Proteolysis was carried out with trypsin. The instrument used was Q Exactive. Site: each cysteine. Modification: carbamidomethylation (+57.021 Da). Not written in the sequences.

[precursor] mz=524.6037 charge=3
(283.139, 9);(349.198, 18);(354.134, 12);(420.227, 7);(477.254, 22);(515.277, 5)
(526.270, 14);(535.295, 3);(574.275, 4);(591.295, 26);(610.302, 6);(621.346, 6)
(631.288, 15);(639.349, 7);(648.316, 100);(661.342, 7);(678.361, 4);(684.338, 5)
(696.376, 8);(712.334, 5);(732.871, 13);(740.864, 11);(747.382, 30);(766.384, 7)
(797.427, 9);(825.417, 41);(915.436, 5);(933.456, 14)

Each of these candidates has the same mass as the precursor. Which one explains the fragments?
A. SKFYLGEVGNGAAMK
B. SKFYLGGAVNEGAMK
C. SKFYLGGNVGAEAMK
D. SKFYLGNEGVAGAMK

SKFYLGEVGNGAAMK (A).

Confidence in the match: 0.99
Interpreted peaks: 420.227 y4; 477.254 y5; 591.295 y6; 648.316 y7; 747.382 y8; 933.456 y10; 526.270 b4; 639.349 b5; 696.376 b6; 825.417 b7; 574.275 y6-NH3; 631.288 y7-NH3; 915.436 y10-H2O; 621.346 b5-H2O; 678.361 b6-H2O; 797.427 a7